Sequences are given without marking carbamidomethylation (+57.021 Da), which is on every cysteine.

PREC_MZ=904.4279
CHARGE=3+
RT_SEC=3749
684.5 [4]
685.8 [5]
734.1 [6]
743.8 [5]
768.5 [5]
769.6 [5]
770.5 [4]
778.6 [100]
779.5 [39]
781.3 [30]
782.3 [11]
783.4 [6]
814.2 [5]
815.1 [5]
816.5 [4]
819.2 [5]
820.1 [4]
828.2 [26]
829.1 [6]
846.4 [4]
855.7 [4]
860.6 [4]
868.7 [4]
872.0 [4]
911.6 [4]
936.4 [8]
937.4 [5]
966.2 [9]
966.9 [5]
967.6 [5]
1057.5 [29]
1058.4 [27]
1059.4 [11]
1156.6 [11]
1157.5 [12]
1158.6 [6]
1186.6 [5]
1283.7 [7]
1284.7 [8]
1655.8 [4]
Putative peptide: (+26.02)-AYHEQLSVSEISNAVFEPASMM(+15.99)TK (doubtful); (+26.02)-AYHEQLSVSEISNAVFEPASM(+15.99)MTK (doubtful)
Identified fragments for the leading candidate: y6 = 684.5, b12²⁺ = 685.8, b6 = 768.5, b14²⁺ = 778.6, y7 = 781.3, y7 iso1 = 782.3, b15²⁺ = 828.2, b8-H2O = 936.4, b17²⁺ = 966.2, y9 = 1057.5, y10 = 1156.6, y21²⁺ = 1157.5, b11 = 1283.7

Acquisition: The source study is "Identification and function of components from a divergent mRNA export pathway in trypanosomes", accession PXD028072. Biological source: Trypanosoma cruzi Dm28c. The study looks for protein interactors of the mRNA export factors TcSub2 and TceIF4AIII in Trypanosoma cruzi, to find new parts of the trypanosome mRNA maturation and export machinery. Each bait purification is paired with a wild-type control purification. The sample: strain: Dm28c; genotype: wild type. Protein cleavage by trypsin. What were the spectra measured on? LTQ Orbitrap XL ETD. MS2 resolution: low (0.5 m/z tolerance).